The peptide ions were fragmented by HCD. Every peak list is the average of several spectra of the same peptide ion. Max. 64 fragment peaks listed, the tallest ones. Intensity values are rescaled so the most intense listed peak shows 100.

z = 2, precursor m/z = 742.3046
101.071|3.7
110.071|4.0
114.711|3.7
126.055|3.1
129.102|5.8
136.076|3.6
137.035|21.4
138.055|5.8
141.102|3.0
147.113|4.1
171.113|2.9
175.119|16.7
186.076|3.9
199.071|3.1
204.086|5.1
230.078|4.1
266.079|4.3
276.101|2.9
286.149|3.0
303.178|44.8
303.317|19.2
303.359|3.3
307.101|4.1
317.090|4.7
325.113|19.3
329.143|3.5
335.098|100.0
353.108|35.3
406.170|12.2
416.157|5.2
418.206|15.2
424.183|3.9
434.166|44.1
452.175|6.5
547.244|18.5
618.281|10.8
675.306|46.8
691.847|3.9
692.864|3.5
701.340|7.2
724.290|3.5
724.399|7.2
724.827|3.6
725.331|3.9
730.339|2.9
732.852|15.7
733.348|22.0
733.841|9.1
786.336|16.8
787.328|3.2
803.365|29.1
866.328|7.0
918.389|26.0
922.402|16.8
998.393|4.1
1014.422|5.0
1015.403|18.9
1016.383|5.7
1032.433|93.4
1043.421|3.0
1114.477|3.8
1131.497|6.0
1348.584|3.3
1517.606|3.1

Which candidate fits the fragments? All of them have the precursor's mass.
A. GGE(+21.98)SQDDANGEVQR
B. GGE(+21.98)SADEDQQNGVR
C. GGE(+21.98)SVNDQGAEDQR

GGE(+21.98)SVNDQGAEDQR (C). b and y ions matched in the spectrum: 5 for A, 4 for B and 14 for C.

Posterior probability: 0.99
Labelled peaks: {"175.119": "y1+", "303.178": "y2+", "418.206": "y3+", "547.244": "y4+", "618.281": "y5+", "675.306": "y6+", "803.365": "y7+", "918.389": "y8+", "1032.433": "y9+", "1131.497": "y10+", "266.079": "b3+", "353.108": "b4+", "452.175": "b5+", "866.328": "b9+", "286.149": "y2-NH3+", "786.336": "y7-NH3+", "1014.422": "y9-H2O+", "1015.403": "y9-NH3+", "1114.477": "y10-NH3+", "335.098": "b4-H2O+", "434.166": "b5-H2O+", "325.113": "a4+", "424.183": "a5+", "230.078": "int ND", "329.143": "int VND", "101.071": "imm(Q)", "787.328": "y7-NH3+ 13C"}